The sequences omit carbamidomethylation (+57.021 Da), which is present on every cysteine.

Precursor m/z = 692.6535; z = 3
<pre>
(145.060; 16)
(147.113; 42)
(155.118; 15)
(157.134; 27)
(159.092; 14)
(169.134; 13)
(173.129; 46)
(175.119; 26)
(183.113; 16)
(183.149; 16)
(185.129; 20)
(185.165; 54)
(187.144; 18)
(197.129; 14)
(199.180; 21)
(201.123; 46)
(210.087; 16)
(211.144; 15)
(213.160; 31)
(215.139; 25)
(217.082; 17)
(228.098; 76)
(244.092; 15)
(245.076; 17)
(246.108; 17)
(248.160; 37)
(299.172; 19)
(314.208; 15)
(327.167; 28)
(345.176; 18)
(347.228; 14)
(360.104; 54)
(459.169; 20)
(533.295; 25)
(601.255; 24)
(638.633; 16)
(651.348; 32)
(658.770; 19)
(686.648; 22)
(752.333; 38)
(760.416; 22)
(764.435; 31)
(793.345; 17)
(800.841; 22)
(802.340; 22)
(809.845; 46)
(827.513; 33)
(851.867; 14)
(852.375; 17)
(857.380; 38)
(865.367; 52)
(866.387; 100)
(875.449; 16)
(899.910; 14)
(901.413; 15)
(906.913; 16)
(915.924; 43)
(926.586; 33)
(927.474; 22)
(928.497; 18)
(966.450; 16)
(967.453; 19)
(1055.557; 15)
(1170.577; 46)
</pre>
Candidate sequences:
  GSTVIDFLQSDDQVGEVTK and a calcium ion in place of two protons (+37.947 Da), position not fixed by the fragments (highly likely, 90%)
From protein: Branched-chain amino acid aminotransferase (GL50803_006184, E2RU99)
Neutral mass: 2074.939 Da
Marked peaks:
- b_2, 145.060
- y_1, 147.113
- b_3-H2O, 228.098
- b_3, 246.108
- y_2, 248.160
- TVI internal, 314.208
- b_4-H2O, 327.167
- b_4, 345.176
- y_3, 347.228
- y_5, 533.295
- prec-H2O 3+, 686.648
- y_13 2+, 752.333
- y_7, 760.416
- y_14-H2O 2+, 800.841
- y_14 2+, 809.845
- y_15-H2O 2+, 857.380
- y_15 2+, 866.387
- y_8, 875.449
- y_16-H2O 2+, 906.913
- y_16 2+, 915.924
- y_17 2+, 966.450

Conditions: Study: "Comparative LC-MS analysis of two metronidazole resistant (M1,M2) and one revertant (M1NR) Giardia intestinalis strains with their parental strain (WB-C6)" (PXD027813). Sample source (organism): Giardia lamblia ATCC 50803. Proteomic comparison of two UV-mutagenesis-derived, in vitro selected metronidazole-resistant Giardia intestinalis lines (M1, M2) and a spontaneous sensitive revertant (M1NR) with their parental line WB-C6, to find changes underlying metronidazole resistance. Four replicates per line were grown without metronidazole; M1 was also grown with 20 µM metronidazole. Recorded for this sample: material: trophozoite cells; medium: TYI-S-33; strain: WB-C6; genotype: parental, metronidazole sensitive. Enzyme used for proteolysis: trypsin. Precursors were fragmented using HCD; instrument: Q Exactive Plus.